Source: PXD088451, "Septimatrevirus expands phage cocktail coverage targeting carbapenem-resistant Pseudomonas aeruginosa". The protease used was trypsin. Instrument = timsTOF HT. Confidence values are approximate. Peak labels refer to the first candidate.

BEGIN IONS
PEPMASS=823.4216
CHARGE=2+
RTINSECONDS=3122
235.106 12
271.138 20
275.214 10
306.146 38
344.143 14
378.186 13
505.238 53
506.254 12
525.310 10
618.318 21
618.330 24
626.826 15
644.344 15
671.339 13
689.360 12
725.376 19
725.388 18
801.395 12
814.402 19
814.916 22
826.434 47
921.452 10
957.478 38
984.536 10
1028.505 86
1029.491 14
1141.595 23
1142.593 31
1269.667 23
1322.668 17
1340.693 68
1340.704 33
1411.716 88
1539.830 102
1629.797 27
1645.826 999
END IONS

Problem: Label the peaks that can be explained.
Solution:
b_2+	235.106
b_3+	306.146
b_5+	505.238
y_9-NH3++	506.254
y_4+	525.310
b_6+	618.330
y_11-NH3++	626.826
b_7-H2O+	671.339
b_7+	689.360
y_6+	725.388
precursor-H2O++	814.402
precursor-NH3++	814.916
y_7+	826.434
b_9+	921.452
y_8+	957.478
y_9+	1028.505
y_10+	1141.595
y_10+ 13C	1142.593
y_11+	1269.667
y_12-H2O+	1322.668
y_12+	1340.693
y_13+	1411.716
precursor+	1645.826

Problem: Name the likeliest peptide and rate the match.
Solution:
  YAAAQIAMTAESYKK (near certain)